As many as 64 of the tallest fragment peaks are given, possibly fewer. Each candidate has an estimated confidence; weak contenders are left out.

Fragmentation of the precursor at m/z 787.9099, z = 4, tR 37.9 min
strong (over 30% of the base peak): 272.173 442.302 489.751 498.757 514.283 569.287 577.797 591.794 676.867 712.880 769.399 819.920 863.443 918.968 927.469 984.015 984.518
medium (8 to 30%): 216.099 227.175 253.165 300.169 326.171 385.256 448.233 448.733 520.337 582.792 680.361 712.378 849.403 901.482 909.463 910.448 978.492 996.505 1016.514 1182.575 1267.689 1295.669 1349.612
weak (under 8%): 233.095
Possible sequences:
- LRHLC(+57.02)TNTWIQSTNAPIDVEEERPIR | 0.99
Mods: carbamidomethylation on C5; Mass error: +7.0 ppm; Cleavages seen: 13 of 25; Precursor neutral mass: 3147.610 Da; Residues whose order the peaks leave open: L1-L4, T6-N7, P16-D18, V19-R23, P24-R26
Assignments: y(3) (385.256); y(8)^2+ (514.283); y(11)^2+ (676.867); y(13)^2+ (769.399); y(14)^2+ (819.920); y(16)^2+ (927.469); y(17)^2+ (984.015); b(4) (520.337); b(5) (680.361); b(7)^2+ (448.233); b(8) (996.505); b(8)^2+ (498.757); b(9) (1182.575); b(9)^2+ (591.794); b(10) (1295.669); b(11)^2+ (712.378); b(14)^2+ (863.443); y(16)-NH3^2+ (918.968); b(2)-NH3 (253.165); b(8)-H2O (978.492); b(8)-H2O^2+ (489.751); b(9)-H2O^2+ (582.792); int(TN) (216.099); int(WI) (300.169); int(PID) (326.171); b(7)^2+ 13C (448.733); y(17)^2+ 13C (984.518)

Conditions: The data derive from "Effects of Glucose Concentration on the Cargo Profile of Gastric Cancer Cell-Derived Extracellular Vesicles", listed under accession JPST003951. The sample analysed here came from Mus musculus. Sample details: strain: GAN-KP gastric cancer cells; material: extracellular vesicles from conditioned medium. The enzyme used for digestion was trypsin. Acquisition was done on Q Exactive.